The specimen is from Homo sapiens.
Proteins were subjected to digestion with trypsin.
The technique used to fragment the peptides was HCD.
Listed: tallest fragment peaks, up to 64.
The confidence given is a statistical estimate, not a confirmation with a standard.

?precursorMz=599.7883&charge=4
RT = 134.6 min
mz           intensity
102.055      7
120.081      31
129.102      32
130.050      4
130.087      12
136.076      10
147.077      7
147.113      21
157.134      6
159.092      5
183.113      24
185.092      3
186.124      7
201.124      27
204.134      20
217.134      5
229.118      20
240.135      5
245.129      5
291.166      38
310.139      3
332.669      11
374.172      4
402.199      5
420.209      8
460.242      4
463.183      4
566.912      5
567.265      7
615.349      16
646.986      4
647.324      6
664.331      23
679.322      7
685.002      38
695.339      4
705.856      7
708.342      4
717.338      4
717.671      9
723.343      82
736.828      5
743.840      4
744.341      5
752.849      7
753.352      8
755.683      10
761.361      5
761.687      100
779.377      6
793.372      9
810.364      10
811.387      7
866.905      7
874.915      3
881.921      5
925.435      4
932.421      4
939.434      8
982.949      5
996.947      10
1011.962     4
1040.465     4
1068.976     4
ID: LDNN[Deamidated]WGREERQSVFPFESGK, 45% / LDN[Deamidated]NWGREERQSVFPFESGK, 45% / LDNNWGREERQ[Deamidated]SVFPFESGK, 5%
Localization is not certain.
Protein: Galectin-3 (LGALS3, P17931)
Location: 177-196
Labelled peaks for the first candidate: 102.055 -> Imm-E, 120.081 -> Imm-F, 129.102 -> y1-H2O+, 130.087 -> y1-NH3+, 147.113 -> y1+, 159.092 -> Imm-W, 186.124 -> y2-H2O+, 201.124 -> a2+, 204.134 -> y2+, 217.134 -> internal FP-CO, 229.118 -> b2+, 245.129 -> internal FP, 291.166 -> y3+, 332.669 -> y6++, 374.172 -> internal PFE, 402.199 -> y4-H2O+, 420.209 -> y4+, 646.986 -> y16+++, 647.324 -> y16+++ 13C, 664.331 -> y6+, 705.856 -> y12++, 723.343 -> y18+++, 743.840 -> b12++, 744.341 -> b12++ 13C, 761.687 -> y19+++, 793.372 -> b13++, 866.905 -> b14++